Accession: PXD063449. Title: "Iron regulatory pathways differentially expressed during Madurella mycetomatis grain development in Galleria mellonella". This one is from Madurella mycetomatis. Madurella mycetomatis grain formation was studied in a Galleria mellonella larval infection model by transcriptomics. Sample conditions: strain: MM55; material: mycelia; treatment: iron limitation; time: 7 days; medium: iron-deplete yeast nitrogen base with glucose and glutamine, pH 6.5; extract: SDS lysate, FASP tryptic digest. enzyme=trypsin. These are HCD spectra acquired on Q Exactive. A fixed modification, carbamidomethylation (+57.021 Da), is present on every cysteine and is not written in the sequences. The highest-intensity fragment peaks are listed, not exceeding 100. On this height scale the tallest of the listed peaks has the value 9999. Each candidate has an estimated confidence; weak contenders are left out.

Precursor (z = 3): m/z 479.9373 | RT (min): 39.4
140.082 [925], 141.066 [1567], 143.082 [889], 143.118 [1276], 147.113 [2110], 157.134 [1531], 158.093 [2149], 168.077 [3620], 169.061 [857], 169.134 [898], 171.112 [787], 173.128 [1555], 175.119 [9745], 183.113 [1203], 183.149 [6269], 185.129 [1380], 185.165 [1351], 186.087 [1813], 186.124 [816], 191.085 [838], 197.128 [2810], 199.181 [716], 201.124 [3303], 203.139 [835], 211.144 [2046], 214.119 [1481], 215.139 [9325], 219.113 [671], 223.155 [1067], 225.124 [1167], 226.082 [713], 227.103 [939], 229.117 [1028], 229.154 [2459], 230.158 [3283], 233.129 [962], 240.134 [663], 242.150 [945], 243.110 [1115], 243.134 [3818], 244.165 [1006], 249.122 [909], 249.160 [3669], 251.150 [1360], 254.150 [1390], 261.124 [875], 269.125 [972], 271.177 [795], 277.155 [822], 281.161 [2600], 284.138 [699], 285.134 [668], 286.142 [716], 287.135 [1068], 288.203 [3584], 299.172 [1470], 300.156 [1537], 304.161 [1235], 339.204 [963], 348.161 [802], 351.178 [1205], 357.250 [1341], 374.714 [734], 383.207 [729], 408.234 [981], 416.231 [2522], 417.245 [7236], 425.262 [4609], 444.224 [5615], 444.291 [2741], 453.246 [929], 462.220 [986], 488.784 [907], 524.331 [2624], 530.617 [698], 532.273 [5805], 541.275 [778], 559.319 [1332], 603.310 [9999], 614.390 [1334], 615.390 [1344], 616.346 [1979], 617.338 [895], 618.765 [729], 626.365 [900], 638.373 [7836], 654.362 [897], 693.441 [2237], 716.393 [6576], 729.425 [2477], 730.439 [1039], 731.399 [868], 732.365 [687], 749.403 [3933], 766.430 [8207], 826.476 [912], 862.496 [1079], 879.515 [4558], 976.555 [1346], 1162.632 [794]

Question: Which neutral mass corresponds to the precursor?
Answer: It is 1436.790 Da, since (m/z − 1.00728) × 3 gives that value.

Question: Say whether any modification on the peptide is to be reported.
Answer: No, none to report.

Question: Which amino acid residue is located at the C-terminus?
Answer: R = arginine.

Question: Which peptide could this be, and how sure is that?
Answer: QGIYPLQNVHIR (near certain)

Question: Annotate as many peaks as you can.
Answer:
158.093: a2
168.077: b2-H2O
169.061: b2-NH3
175.119: y1
186.087: b2
271.177: a3
281.161: b3-H2O
288.203: y2
299.172: b3
339.204: int. PLQ
351.178: int. NVH
408.234: y3-NH3
425.262: y3
444.224: b4-H2O
453.246: int. PLQN
488.784: y8++
524.331: y4
541.275: b5-H2O
638.373: y5
654.362: b6-H2O
749.403: y6-NH3
766.430: y6
862.496: y7-NH3
879.515: y7

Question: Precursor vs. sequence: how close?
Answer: That is an error of +0.9 ppm, since the calculated m/z is 479.9369.

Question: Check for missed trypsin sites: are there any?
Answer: No site was missed.